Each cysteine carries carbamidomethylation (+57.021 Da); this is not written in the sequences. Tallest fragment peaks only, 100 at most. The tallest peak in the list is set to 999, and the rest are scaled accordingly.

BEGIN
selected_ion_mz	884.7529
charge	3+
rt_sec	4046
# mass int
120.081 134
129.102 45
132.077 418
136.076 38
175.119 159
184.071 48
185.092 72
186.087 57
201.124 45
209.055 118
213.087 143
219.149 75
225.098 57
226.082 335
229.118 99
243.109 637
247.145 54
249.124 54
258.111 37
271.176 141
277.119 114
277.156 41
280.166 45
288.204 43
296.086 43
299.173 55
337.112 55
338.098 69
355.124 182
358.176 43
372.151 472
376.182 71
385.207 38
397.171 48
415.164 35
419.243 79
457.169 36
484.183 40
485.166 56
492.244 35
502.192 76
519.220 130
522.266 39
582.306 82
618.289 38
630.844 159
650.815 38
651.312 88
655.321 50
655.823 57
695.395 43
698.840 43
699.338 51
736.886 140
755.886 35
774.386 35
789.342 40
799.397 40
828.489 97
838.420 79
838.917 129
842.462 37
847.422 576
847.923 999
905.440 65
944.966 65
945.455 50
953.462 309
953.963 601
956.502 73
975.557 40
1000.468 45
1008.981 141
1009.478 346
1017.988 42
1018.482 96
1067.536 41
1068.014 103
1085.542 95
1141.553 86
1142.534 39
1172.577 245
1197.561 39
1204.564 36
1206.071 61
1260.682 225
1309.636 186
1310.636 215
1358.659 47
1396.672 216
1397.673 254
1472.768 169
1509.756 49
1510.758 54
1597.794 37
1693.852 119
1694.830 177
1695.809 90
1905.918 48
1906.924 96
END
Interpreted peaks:
- y1 +R, 175.119
- y2 +I, 288.204
- y3 +M, 419.243
- y4 +Y, 582.306
- y5 +L, 695.395
- y6 +F, 842.462
- y7 +N, 956.502
- y8 +E, 1085.542
- y9 +S, 1172.577
- y10 +H, 1309.636
- y10^2+, 655.321
- y11 +S, 1396.672
- y11^2+, 698.840
- y12 +L, 1509.756
- y14 +PS, 1693.852
- y14^2+, 847.422
- y16 +PD, 1905.918
- y16^2+, 953.462
- y17^2+ +E, 1017.988
- b2 +NQ, 243.109
- b3 +E, 372.151
- b4 +F, 519.220
- b5 +V, 618.289
- y2-17, 271.176
- y14-18^2+, 838.420
- y14-17^2+, 838.917
- y17-18^2+, 1008.981
- y17-17^2+, 1009.478
- b2-18, 225.098
- b2-17, 226.082
- b3-17, 355.124
- b4-17, 502.192
- internal PS, 185.092
- internal SL, 201.124
- internal PD, 213.087
- internal FV-28, 219.149
- internal VE, 229.118
- internal FV, 247.145
- internal EF-28, 249.124
- internal EF, 277.119
- internal LY, 277.156
- internal PSLS, 385.207
- internal PDPS, 397.171
- internal PSLSH, 522.266
- F immonium, 120.081
- Y immonium, 136.076
- y10^2+ M+1, 655.823
- y11^2+ M+1, 699.338
- y14^2+ M+1, 847.923
- y16^2+ M+1, 953.963
- y17^2+ M+1, 1018.482
- y10 M+1, 1310.636
- y11 M+1, 1397.673
- y12 M+1, 1510.758
- y16 M+1, 1906.924
First choice: NQEFVEPDPSLSHSENFLYMIR
Certainty: 99%
Alternative assignments: none
Modified residues: none | Molecular formula: C118H174N30O38S | Error: +1.6 ppm | Intensity explained: 72% | Stretches of unproven order: N1-Q2, P7-D8, P9-S10

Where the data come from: Conditions of this sample: organism: Metallosphaera javensis; material: whole cells; treatment: none (host monoculture). Digestion enzyme: trypsin. Recorded with HCD fragmentation (instrument: Orbitrap Exploris 480).